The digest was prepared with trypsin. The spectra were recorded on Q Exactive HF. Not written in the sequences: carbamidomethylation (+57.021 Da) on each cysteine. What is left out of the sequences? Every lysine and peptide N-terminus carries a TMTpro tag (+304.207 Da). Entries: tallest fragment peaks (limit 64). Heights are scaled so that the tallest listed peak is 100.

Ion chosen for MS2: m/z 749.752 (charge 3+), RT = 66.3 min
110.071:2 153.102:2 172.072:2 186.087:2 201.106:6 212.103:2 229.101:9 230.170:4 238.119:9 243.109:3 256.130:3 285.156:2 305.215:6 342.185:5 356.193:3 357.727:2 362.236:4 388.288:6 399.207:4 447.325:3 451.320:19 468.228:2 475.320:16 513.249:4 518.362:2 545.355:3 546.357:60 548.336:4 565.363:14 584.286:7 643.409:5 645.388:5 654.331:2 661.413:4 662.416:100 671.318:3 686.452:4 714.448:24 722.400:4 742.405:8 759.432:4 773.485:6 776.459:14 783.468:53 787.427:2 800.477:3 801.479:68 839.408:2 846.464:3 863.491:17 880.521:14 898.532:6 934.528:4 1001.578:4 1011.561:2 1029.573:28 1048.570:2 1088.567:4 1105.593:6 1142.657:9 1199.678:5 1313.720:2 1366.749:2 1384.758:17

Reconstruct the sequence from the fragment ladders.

Given a precursor m/z of 749.752 and a charge of 3+, the neutral mass equals 2246.234 Da.

The y ladder begins at 19.018 (water plus a proton) and is read from the C-terminus:
y1 451.320: +432.302 = K(+304.21)
y2 565.363: +114.043 = N
y3 662.416: +97.053 = P
y4 776.459: +114.043 = N
y5 863.491: +87.032 = S
y6 934.528: +71.037 = A
y7 1048.570: +114.042 = N
y8 1105.593: +57.023 = G
Gap from the last y ion to MH+: 1141.65 = a gap, not read here

Here is the b series, read from the N-terminus and starting from a proton (1.007):
b1 362.236: +361.229 = G with the terminal +304.21
b2 475.320: +113.084 = L/I
b3 546.357: +71.037 = A
b4 643.409: +97.052 = P
b5 714.448: +71.039 = A
b6 801.479: +87.031 = S
b7 898.532: +97.053 = P
b8 1029.573: +131.041 = M
b9 1142.657: +113.084 = L/I
b10 1199.678: +57.021 = G
b11 1313.720: +114.042 = N
b12 1384.758: +71.038 = A

The assignment is GIAPASPMLGNASNPNK, and calculation gives its mass as 2246.234 Da. These steps cannot tell L from I.

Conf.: 99%
Interpreted peaks:
451.320,y1
565.363,y2
662.416,y3
776.459,y4
863.491,y5
934.528,y6
1048.570,y7
1105.593,y8
362.236,b1
475.320,b2
546.357,b3
643.409,b4
714.448,b5
801.479,b6
898.532,b7
1029.573,b8
1142.657,b9
1199.678,b10
1313.720,b11
1384.758,b12
548.336,y2-NH3
645.388,y3-NH3
759.432,y4-NH3
846.464,y5-NH3
1088.567,y8-NH3
783.468,b6-H2O
880.521,b7-H2O
1011.561,b8-H2O
1366.749,b12-H2O
447.325,a2
518.362,a3
686.452,a5
773.485,a6
1001.578,a8
172.072,internal GN
186.087,internal NA
201.106,internal PM-CO
212.103,internal NP
229.101,internal PM
238.119,internal PAS-H2O
243.109,internal GNA
256.130,internal PAS
285.156,internal LGN
342.185,internal PML
356.193,internal LGNA
399.207,internal PMLG
513.249,internal PMLGN
584.286,internal PMLGNA
305.215,tag ion